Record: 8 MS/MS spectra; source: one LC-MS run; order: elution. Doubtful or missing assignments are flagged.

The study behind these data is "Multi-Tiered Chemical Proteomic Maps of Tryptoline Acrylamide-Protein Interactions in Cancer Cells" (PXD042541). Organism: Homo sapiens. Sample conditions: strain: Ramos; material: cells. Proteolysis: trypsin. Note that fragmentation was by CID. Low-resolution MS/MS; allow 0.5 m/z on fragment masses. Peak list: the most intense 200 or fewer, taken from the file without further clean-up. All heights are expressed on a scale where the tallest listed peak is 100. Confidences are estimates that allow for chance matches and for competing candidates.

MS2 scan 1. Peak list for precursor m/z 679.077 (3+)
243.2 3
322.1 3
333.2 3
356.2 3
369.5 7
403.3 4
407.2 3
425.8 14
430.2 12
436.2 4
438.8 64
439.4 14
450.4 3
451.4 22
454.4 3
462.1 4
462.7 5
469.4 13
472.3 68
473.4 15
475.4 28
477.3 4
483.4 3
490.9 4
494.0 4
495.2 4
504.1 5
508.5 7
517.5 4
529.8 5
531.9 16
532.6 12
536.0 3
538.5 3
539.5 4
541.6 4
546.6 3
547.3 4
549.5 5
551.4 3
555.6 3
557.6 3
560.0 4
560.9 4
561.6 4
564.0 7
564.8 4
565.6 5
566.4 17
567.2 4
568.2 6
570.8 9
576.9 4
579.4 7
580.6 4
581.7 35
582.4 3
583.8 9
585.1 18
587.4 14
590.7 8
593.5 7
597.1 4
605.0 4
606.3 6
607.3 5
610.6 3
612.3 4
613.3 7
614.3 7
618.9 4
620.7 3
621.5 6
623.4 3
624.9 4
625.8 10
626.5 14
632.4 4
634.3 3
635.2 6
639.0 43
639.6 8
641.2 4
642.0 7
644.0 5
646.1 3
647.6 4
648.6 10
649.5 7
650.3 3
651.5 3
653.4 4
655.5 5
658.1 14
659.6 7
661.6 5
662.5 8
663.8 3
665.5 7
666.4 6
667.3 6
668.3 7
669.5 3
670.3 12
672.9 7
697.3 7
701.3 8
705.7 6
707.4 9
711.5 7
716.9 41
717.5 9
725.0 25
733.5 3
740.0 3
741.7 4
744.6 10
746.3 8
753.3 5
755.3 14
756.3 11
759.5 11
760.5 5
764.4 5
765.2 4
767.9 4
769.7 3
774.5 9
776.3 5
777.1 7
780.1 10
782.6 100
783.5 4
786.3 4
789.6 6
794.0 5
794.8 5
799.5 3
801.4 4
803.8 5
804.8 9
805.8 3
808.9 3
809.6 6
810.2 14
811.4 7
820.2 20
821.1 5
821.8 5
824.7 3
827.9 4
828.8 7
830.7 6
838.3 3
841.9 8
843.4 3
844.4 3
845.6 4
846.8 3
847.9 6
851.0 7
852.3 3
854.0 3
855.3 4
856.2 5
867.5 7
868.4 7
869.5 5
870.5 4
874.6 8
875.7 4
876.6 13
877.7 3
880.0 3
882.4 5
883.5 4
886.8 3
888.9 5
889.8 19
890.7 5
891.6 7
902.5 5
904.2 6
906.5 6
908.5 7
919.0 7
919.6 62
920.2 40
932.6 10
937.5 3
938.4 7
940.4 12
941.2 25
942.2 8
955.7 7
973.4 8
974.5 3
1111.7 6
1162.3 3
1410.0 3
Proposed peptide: (+304.21)-K(+304.21)LVIVN(+0.98)GDDPLSR (confident)
Peaks accounted for: b2(2+) at 425.8; y4 at 472.3; y4+i at 473.4; b3(2+) at 475.4; b4(2+) at 531.9; b5(2+) at 581.7; y5 at 587.4; b6(2+) at 639.0; b8(2+) at 725.0; y7 at 759.5; y7+i at 760.5; b9(2+) at 782.6; y8 at 874.6; y8+i at 875.7; b3-17 at 932.6; y9 at 973.4; y9+i at 974.5

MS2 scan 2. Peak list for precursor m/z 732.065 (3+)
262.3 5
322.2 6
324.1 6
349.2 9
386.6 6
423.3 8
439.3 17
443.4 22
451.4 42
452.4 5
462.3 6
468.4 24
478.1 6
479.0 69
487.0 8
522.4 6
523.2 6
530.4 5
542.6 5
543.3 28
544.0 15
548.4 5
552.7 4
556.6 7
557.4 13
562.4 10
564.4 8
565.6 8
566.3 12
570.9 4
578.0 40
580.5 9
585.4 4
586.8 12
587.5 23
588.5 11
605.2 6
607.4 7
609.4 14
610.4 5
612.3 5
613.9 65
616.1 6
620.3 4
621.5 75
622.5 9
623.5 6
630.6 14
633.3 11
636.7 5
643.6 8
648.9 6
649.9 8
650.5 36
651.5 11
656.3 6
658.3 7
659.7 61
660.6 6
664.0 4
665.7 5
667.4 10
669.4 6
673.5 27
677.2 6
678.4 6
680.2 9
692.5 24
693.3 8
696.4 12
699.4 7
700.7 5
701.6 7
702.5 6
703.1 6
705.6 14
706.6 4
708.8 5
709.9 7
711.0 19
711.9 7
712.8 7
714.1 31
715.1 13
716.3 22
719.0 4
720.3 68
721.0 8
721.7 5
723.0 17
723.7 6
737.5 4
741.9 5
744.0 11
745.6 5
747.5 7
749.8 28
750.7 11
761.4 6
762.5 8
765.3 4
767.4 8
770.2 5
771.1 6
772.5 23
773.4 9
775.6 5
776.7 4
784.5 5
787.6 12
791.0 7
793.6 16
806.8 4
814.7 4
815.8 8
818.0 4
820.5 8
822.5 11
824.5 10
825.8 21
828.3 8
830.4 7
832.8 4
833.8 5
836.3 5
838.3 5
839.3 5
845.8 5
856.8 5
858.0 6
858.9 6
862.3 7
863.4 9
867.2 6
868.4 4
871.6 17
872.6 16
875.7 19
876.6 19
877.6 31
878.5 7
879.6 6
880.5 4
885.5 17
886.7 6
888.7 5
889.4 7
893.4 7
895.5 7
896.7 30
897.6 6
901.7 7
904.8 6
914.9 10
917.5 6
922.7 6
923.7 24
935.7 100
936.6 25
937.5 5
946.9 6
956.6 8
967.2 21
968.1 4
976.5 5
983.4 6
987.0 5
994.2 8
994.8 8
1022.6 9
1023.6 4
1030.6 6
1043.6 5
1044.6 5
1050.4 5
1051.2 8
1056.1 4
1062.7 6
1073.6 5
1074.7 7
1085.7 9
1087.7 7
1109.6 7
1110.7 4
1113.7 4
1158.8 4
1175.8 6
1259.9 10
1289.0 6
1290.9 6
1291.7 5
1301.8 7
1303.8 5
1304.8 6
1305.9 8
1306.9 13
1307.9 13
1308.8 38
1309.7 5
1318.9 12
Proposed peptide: (+304.21)-PQLELAESSPAASFLSSR (fairly confident)
Peaks accounted for: y3 at 349.2; y4 at 462.3; y9(2+) at 468.4; b6(2+) at 479.0; b2 at 530.4; y5 at 609.4; y5+i at 610.4; b9-18(2+) at 621.5; b9(2+) at 630.6; y6 at 696.4; b11-18(2+) at 705.6; b11(2+) at 714.1; b12(2+) at 749.8; b4 at 772.5; b4+i at 773.4; b13(2+) at 793.6; b5 at 885.5; b5+i at 886.7; b15(2+) at 923.7; y9 at 935.7; y9+i at 936.6; b6 at 956.6; b16(2+) at 967.2; y10 at 1022.6; y10+i at 1023.6; b7 at 1085.7; y11 at 1109.6; y11+i at 1110.7

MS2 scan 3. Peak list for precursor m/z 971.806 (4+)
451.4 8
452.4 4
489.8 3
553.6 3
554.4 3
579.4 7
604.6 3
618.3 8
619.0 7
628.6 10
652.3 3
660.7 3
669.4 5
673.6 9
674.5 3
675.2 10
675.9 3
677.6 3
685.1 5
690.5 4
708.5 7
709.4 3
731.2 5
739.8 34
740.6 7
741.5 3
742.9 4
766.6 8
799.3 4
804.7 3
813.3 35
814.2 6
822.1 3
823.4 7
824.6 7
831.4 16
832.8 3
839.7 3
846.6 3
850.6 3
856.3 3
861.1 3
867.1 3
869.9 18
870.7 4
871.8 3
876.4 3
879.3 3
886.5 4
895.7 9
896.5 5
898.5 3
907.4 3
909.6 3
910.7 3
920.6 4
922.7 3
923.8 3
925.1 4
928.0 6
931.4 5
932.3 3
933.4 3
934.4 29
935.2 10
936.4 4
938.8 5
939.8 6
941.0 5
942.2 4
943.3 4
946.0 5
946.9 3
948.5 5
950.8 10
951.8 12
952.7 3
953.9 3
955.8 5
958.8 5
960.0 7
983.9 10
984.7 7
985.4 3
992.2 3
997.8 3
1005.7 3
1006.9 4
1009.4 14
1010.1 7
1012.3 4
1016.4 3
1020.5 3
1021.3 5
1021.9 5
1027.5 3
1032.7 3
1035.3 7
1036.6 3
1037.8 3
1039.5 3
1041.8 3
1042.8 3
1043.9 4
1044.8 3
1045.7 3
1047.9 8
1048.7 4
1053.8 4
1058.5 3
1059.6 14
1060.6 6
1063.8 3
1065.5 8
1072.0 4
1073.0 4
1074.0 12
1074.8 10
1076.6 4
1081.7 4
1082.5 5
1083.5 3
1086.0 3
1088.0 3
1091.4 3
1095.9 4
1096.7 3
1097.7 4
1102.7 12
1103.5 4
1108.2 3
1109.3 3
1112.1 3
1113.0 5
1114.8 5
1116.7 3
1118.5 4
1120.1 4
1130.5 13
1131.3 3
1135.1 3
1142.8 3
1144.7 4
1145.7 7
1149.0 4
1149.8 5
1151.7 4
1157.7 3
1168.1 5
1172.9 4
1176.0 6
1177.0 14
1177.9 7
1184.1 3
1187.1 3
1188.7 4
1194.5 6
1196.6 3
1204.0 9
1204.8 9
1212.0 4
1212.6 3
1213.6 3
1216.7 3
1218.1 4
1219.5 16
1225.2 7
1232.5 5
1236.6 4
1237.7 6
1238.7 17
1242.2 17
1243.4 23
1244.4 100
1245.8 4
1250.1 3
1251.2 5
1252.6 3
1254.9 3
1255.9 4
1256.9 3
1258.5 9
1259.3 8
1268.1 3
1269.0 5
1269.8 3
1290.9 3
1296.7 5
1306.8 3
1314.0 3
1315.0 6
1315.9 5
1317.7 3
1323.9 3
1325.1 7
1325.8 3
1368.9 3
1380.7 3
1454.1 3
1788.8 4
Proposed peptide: (+304.21)-K(+304.21)LQQELEFLEVQ(+0.98)EEYIK(+304.21)DEQK(+304.21) (leaning); alternatively (+304.21)-K(+304.21)LQ(+0.98)QELEFLEVQEEYIK(+304.21)DEQK(+304.21) (doubtful); alternatively (+304.21)-K(+304.21)LQQ(+0.98)ELEFLEVQEEYIK(+304.21)DEQK(+304.21) (doubtful); alternatively (+304.21)-K(+304.21)LQQELEFLEVQEEYIK(+304.21)DEQK(+304.21) isolated at M+1 (doubtful)
Peaks accounted for under the best match: y1 at 451.4; y1+i at 452.4; y2 at 579.4; b5(2+) at 618.3; y5(2+) at 628.6; y11(3+) at 673.6; b6(2+) at 675.2; y3 at 708.5; b7(2+) at 739.8; y7(2+) at 766.6; b8(2+) at 813.3; y4 at 823.4; y8(2+) at 831.4; b2 at 850.6; b9(2+) at 869.9; y9(2+) at 895.7; b10(2+) at 934.4; b11(2+) at 983.9; y11(2+) at 1009.4; b12(2+) at 1047.9; b18(3+) at 1059.6; y12(2+) at 1074.0; b19(3+) at 1102.7; y13(2+) at 1130.5; b14(2+) at 1177.0; y14(2+) at 1204.0; y5-17 at 1238.7; b15(2+) at 1258.5

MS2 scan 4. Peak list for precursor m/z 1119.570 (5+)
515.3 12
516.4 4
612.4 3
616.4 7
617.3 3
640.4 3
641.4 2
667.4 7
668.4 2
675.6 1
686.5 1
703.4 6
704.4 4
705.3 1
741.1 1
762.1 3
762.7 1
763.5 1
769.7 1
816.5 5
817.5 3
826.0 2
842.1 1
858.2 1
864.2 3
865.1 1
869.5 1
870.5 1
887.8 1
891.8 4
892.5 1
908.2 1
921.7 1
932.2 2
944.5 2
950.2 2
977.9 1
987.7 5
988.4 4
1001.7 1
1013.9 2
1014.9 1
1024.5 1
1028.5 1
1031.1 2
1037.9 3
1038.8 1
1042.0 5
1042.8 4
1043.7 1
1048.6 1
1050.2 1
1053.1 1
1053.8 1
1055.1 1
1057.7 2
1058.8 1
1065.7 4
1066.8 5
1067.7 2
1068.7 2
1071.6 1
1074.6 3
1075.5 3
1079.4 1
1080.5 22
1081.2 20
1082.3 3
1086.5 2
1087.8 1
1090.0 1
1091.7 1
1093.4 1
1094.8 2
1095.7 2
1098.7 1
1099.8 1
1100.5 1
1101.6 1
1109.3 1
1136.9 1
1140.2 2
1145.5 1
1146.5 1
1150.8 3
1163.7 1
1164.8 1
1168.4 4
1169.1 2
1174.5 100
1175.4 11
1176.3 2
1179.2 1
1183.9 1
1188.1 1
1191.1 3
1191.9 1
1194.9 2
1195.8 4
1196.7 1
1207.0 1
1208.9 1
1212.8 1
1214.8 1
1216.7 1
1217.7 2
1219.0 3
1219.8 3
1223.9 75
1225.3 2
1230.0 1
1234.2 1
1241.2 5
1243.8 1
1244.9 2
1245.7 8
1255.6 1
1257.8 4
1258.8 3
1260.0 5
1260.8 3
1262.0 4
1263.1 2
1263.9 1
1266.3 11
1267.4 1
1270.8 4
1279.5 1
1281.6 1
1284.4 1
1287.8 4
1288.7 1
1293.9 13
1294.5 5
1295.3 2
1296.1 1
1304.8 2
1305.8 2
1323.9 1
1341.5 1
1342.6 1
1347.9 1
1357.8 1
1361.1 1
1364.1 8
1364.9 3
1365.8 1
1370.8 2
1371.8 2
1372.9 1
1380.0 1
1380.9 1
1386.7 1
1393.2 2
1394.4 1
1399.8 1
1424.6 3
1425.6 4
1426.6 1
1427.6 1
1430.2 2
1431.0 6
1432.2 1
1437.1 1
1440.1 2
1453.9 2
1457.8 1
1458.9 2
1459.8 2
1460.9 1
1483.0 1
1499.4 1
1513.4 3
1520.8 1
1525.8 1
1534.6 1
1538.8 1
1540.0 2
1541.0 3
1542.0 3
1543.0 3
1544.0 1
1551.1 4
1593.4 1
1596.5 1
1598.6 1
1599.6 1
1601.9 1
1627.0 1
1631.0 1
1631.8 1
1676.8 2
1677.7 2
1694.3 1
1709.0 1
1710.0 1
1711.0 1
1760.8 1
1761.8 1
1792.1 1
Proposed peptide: (+304.21)-EWGNK(+304.21)PSDC(+57.02)VPYK(+304.21)DEELYDLPAPC(+57.02)TPLSLSC(+57.02)LQLSTPENR isolated at M+2 (fairly confident); alternatively (+304.21)-EWGN(+0.98)K(+304.21)PSDC(+57.02)VPYK(+304.21)DEELYDLPAPC(+57.02)TPLSLSC(+57.02)LQLSTPENR isolated at M+1 (doubtful)
Peaks accounted for under the best match: y4 at 515.3; y4+i at 516.4; b5(2+) at 612.4; y5 at 616.4; y5+i at 617.3; y6 at 703.4; y6+i at 704.4; b8(2+) at 762.1; y7 at 816.5; y7+i at 817.5; y8 at 944.5; a5 at 1195.8; b5 at 1223.9; y11 at 1304.8; y11+i at 1305.8

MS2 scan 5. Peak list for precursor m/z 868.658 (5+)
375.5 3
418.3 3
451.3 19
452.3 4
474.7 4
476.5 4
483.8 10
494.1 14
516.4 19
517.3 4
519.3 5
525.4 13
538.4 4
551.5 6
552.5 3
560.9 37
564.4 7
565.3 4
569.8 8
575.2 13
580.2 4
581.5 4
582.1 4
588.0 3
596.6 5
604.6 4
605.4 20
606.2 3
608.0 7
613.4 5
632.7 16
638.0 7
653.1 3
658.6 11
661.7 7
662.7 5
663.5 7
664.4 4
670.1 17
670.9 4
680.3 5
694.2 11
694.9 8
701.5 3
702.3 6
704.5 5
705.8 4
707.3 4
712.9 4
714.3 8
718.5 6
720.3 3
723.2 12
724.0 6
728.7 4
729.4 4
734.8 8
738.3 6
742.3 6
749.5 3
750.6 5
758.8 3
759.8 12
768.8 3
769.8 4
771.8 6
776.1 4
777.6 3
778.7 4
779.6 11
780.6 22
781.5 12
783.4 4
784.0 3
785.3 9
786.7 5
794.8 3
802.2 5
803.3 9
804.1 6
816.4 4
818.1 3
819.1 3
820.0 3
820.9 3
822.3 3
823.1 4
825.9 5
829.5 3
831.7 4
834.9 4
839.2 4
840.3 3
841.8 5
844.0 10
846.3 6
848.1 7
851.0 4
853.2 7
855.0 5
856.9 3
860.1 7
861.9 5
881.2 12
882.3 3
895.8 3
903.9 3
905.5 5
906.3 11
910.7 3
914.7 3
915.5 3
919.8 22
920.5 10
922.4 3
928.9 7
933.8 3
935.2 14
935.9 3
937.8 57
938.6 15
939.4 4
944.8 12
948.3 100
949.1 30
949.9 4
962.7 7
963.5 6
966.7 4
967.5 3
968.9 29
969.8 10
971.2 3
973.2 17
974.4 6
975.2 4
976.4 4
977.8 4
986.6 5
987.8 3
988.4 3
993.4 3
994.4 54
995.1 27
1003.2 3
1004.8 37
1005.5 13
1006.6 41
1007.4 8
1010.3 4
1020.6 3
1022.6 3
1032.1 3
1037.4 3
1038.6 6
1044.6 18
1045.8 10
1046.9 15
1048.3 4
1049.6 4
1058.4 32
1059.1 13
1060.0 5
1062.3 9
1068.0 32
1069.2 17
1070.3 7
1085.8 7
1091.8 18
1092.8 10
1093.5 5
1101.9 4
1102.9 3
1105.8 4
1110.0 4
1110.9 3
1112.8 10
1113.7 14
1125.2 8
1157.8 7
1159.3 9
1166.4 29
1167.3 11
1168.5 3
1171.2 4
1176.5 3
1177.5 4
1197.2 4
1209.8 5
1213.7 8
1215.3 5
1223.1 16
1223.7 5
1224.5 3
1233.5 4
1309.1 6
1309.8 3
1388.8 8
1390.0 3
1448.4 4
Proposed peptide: (+304.21)-LTC(+57.02)ADTTAALLTSHLLQSEIGDYDETLDREHLK(+304.21) isolated at M+1 (fairly confident); alternatively (+304.21)-LTC(+57.02)ADTTAALLTSHLLQ(+0.98)SEIGDYDETLDREHLK(+304.21) (doubtful)
Peaks accounted for under the best match: b1 at 418.3; y1 at 451.3; y1+i at 452.3; y5(2+) at 494.1; b2 at 519.3; y2 at 564.4; y8(2+) at 658.6; y3 at 701.5; y9(2+) at 723.2; y10(2+) at 780.6; b14(2+) at 881.2; y12(2+) at 919.8; b15(2+) at 937.8; y13(2+) at 948.3; y5 at 986.6; b16(2+) at 994.4; y14(2+) at 1004.8; y23(3+) at 1006.6; b17(2+) at 1058.4; y25(3+) at 1068.0; y15(2+) at 1069.2; y16(2+) at 1112.8; y27(3+) at 1125.2; b19(2+) at 1166.4; b20(2+) at 1223.1

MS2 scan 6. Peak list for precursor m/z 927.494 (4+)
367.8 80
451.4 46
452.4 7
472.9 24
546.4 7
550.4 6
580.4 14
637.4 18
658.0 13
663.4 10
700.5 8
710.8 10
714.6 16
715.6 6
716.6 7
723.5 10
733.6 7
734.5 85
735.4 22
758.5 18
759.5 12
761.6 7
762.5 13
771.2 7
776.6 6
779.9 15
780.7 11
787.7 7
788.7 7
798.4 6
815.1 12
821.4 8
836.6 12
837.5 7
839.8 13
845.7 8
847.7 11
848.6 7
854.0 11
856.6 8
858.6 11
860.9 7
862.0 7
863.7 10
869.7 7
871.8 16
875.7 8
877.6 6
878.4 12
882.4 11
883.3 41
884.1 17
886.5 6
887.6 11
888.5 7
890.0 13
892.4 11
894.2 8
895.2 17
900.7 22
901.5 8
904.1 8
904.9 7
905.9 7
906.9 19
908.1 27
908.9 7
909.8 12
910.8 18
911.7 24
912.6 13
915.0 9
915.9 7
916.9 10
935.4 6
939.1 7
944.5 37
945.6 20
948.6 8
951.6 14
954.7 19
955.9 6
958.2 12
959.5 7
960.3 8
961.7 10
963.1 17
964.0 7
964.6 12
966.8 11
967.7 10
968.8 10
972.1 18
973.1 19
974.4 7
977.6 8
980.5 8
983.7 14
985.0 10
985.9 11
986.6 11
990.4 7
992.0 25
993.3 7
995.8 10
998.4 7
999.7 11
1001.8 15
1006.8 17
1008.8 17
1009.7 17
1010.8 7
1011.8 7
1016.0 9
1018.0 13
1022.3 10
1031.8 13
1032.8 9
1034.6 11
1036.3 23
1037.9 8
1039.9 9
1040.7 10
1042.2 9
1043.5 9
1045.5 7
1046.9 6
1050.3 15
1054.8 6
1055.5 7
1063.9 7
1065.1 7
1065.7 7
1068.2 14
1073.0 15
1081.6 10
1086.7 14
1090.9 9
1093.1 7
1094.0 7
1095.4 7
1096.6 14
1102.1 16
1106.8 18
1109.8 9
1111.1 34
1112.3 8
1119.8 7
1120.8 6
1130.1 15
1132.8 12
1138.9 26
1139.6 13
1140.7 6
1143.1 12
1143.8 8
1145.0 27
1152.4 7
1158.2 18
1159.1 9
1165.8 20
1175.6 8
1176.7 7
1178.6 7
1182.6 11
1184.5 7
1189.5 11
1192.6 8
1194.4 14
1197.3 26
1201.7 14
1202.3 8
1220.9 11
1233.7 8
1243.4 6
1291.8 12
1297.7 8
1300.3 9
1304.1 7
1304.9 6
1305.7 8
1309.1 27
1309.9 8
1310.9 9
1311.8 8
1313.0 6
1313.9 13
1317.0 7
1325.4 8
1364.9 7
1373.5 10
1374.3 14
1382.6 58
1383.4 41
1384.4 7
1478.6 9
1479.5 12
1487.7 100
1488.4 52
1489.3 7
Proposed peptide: RLETEASTGQQLNSLNLSSPFDLNFPLPGEK(+304.21) (confident)
Peaks accounted for: y4(2+) at 367.8; y1 at 451.4; y1+i at 452.4; y2 at 580.4; y3 at 637.4; b12(2+) at 658.0; b6 at 700.5; y4 at 734.5; y4+i at 735.4; b15(2+) at 815.1; y5 at 847.7; y5+i at 848.6; y13(2+) at 883.3; y6 at 944.5; b18(2+) at 972.1; y17(2+) at 1096.6; y19(2+) at 1197.3; b11 at 1201.7; b25(2+) at 1382.6; b27(2+) at 1487.7

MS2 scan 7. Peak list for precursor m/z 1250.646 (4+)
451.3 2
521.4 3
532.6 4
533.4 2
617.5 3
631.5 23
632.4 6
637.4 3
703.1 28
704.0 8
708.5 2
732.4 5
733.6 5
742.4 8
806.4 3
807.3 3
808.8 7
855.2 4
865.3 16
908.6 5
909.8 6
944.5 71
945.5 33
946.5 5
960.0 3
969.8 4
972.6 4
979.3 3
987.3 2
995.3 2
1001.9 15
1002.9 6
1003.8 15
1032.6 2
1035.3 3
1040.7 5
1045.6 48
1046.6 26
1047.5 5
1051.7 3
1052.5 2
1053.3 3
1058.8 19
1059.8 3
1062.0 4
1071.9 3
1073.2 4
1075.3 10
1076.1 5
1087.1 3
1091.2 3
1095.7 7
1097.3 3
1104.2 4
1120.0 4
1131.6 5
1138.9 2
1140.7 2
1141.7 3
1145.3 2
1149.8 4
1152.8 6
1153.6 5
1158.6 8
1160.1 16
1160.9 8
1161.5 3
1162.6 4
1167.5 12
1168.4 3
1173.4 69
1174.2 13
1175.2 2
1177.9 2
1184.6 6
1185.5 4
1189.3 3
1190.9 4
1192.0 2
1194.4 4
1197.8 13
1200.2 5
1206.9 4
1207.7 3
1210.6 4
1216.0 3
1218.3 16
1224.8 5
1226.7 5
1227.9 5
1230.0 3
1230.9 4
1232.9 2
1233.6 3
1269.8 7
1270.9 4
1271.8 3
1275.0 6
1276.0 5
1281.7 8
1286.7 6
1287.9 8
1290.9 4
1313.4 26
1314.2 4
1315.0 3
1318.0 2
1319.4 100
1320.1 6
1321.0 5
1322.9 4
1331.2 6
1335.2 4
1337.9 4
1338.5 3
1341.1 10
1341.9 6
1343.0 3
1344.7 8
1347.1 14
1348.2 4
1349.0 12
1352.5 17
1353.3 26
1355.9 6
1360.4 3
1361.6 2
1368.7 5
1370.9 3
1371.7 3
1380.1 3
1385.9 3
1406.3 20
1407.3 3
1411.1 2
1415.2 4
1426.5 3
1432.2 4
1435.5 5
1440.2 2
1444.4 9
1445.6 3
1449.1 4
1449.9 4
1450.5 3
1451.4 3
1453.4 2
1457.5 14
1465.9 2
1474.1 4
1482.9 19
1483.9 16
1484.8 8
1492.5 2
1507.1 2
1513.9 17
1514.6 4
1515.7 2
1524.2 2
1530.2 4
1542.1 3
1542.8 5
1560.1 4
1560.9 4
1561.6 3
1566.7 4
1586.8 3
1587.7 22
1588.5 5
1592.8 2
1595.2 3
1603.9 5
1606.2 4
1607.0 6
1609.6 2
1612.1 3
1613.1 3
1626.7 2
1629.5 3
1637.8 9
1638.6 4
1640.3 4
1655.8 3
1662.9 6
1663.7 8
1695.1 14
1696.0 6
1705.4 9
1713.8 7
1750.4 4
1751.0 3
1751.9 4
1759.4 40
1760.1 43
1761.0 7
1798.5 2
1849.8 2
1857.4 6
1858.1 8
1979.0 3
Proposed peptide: (+304.21)-QVVPPFK(+304.21)PN(+0.98)ISGEFGLDNFDSQFTNEPVQLTPDDDDIVR (tentative); alternatively (+304.21)-QVVPPFK(+304.21)PNISGEFGLDN(+0.98)FDSQFTNEPVQLTPDDDDIVR (doubtful)
Peaks accounted for under the best match: b3 at 631.5; b3+i at 632.4; b7(2+) at 703.1; y6 at 732.4; y8 at 944.5; y8+i at 945.5; b6 at 972.6; y9 at 1045.6; y9+i at 1046.6; y10 at 1158.6; b17(2+) at 1218.3; y11 at 1286.7; b19(2+) at 1349.0; b20(2+) at 1406.3; y36(3+) at 1457.5; y13 at 1482.9; y13+i at 1483.9; b22(2+) at 1513.9; b23(2+) at 1587.7; b24(2+) at 1637.8; b25(2+) at 1695.1; b26(2+) at 1759.4

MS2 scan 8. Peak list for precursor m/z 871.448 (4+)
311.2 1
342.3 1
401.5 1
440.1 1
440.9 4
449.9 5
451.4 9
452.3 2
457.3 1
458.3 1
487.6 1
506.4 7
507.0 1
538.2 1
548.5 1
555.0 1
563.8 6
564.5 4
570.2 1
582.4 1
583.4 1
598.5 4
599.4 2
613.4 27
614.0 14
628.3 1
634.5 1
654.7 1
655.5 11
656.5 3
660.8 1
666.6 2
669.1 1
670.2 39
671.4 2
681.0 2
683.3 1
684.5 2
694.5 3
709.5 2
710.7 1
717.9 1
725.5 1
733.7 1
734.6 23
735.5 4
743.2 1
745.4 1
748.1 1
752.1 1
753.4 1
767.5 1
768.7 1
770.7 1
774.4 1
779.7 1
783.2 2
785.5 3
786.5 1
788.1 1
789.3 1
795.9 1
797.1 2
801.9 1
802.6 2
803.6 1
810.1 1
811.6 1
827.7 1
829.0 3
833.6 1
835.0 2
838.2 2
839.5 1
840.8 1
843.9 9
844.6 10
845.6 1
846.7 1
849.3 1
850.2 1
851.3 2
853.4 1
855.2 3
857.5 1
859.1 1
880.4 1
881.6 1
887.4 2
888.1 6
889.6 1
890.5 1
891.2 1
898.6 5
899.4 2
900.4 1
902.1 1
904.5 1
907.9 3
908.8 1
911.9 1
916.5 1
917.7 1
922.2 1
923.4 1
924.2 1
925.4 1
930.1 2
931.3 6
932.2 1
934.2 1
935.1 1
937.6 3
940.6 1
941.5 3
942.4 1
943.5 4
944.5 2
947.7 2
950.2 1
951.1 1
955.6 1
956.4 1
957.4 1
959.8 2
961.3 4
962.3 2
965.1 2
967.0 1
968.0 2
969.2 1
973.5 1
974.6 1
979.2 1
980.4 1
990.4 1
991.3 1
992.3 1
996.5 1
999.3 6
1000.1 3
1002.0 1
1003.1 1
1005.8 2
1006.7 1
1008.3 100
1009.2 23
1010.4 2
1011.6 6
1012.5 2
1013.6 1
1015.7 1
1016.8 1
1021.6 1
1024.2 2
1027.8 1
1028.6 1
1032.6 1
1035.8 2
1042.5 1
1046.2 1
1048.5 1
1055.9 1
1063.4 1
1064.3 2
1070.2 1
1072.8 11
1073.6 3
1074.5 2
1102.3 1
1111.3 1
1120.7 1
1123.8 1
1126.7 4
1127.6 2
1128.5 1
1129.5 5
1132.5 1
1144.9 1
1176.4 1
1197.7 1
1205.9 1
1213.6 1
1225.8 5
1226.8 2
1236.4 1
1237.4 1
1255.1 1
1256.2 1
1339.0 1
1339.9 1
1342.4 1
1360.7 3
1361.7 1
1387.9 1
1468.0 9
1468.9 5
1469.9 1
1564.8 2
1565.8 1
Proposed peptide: (+304.21)-TDYTLLDVLEPGSSPSDPTDTGNFGFK(+304.21) isolated at M+1 (confident)
Peaks accounted for: y1 at 451.4; y1+i at 452.3; y2 at 598.5; y2+i at 599.4; b8(2+) at 613.4; y3 at 655.5; b9(2+) at 670.2; b3 at 684.5; y10(2+) at 694.5; b10(2+) at 734.6; b4 at 785.5; b4+i at 786.5; y4 at 802.6; y4+i at 803.6; y13(2+) at 843.9; b13(2+) at 855.2; y14(2+) at 887.4; y15(2+) at 931.3; y17(2+) at 1008.3; b6 at 1011.6; b6+i at 1012.5; y18(2+) at 1072.8; b7 at 1126.7; b7+i at 1127.6; b8 at 1225.8; b8+i at 1226.8; b10 at 1468.0; b10+i at 1468.9